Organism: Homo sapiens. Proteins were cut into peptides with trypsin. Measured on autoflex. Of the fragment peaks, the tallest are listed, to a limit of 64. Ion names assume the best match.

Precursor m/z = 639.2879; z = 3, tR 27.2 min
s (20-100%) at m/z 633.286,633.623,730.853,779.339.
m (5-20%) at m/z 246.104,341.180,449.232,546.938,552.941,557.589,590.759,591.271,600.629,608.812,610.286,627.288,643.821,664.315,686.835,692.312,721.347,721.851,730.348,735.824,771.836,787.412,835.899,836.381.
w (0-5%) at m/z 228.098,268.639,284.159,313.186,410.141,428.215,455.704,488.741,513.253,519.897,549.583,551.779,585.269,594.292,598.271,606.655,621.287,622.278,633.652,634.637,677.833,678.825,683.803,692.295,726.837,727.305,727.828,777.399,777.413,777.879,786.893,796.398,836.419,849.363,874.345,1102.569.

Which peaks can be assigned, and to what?
449.232 [y3 +HHR], 268.639 [y4^2 +S], 664.315 [y5 +Q], 777.413 [y6 +L], 1102.569 [y9 +PDL], 551.779 [y9^2], 608.812 [y10^2 +N], 692.312 [y11^2 +S[+79.9663]], 735.824 [y12^2 +S], 779.339 [y13^2 +S], 835.899 [y14^2 +L], 557.589 [y14^3], 591.271 [y15^3 +T], 246.104 [b3 +SGT], 683.803 [y11-NH3^2], 686.835 [y12-H3PO4^2], 726.837 [y12-H2O^2], 727.305 [y12-NH3^2], 730.348 [y13-H3PO4^2], 786.893 [y14-H3PO4^2], 228.098 [b3-H2O], 341.180 [b4-H2O], 428.215 [b5-H2O], 633.286 [p-H2O^3], 633.623 [p-NH3^3]

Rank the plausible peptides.
SGTLSSS[+79.9663]NPDLLQSHHR (0.90) / SGTLSS[+79.9663]SNPDLLQSHHR (0.05)
The fragments leave the site open.